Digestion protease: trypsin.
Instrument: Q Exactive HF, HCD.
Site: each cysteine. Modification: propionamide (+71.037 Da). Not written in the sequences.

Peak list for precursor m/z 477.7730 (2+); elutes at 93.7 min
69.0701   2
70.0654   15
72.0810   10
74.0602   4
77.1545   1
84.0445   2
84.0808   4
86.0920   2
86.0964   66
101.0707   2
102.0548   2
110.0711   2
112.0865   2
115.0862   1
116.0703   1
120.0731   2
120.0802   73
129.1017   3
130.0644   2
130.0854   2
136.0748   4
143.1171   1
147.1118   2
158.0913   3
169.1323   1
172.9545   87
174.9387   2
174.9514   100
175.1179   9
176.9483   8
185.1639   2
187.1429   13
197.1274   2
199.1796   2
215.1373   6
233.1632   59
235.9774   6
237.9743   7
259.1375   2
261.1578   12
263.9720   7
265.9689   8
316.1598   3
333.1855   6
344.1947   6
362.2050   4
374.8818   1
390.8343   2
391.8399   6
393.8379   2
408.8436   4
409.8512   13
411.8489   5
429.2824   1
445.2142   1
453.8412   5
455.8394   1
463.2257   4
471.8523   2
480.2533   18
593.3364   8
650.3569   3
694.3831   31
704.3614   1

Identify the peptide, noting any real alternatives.
FITIFGTR (prob. 0.99)

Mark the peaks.
120.0802,Imm-F
86.0964,Imm-L/I
233.1632,a2
694.3831,y6
480.2533,y4
187.1429,internal IT-CO
261.1578,b2
175.1179,y1
593.3364,y5
333.1855,y3
215.1373,internal IT
344.1947,b3-H2O
463.2257,y4-NH3
362.2050,b3
74.0602,Imm-T
316.1598,y3-NH3
158.0913,y1-NH3
112.0865,Imm-R-NH3
259.1375,y2-NH3
197.1274,internal IT-H2O

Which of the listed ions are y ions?
y1, y3, y4, y5 and y6.

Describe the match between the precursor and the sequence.
The calculated m/z is 477.7740, so the error is -2.1 ppm.

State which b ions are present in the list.
b2 and b3.

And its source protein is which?
Annexin A5 (ANXA5, P08758), residues 194 to 201.